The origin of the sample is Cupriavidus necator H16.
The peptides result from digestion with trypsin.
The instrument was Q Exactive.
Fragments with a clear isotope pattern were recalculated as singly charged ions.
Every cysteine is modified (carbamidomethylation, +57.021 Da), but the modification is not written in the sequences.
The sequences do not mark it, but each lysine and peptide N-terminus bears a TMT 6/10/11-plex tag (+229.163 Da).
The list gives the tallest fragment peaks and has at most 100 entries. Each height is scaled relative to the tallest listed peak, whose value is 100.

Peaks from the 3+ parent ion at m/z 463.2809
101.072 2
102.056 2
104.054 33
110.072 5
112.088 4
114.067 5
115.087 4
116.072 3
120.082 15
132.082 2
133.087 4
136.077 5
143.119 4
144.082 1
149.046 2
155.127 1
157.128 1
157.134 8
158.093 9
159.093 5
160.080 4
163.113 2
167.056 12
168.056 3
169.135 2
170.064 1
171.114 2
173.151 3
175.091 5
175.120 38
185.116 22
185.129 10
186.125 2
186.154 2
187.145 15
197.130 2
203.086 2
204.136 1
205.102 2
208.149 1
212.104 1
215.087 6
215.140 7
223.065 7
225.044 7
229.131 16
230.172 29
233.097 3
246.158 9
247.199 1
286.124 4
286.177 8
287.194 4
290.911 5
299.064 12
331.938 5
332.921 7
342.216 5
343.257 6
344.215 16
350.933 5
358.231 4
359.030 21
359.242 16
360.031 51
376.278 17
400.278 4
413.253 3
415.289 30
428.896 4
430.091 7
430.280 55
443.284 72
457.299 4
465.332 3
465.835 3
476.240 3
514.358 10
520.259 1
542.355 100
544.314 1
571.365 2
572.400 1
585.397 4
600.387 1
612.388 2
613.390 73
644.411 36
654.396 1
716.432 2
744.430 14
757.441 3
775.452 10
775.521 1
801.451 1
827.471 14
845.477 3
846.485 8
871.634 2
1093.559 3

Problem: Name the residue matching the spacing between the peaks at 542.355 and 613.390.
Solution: Between the peaks lies a gap of 71.035, matching alanine (A), for which the residue mass is 71.037.

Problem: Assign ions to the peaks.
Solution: 175.120 [y1], 246.158 [y2], 359.242 [y3], 430.280 [y4], 644.411 [y6], 775.452 [y7], 846.485 [y8], 287.194 [b1], 344.215 [b2], 443.284 [b3], 542.355 [b4], 613.390 [b5], 744.430 [b6], 845.477 [b7], 158.093 [y1-NH3], 229.131 [y2-NH3], 342.216 [y3-NH3], 413.253 [y4-NH3], 757.441 [y7-H2O], 827.471 [b7-H2O], 415.289 [a3], 514.358 [a4], 585.397 [a5], 716.432 [a6], 143.119 [internal VA-CO], 157.134 [internal LA-CO], 171.114 [internal VA], 175.091 [internal AM-CO], 185.129 [internal LA], 187.145 [internal TL-CO], 197.130 [internal TL-H2O], 203.086 [internal AM], 205.102 [internal MT-CO], 215.087 [internal MT-H2O], 215.140 [internal TL], 233.097 [internal MT], 286.177 [internal TLA], 104.054 [imm(M)], 112.088 [imm(R-NH3)], 230.172 [whole tag]

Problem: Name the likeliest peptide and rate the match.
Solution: GGVVAMTLAIAR
Estimated confidence: 99%

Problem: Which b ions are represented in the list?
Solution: b1, b2, b3, b4, b5, b6 and b7.

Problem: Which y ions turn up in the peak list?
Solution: y1, y2, y3, y4, y6, y7 and y8.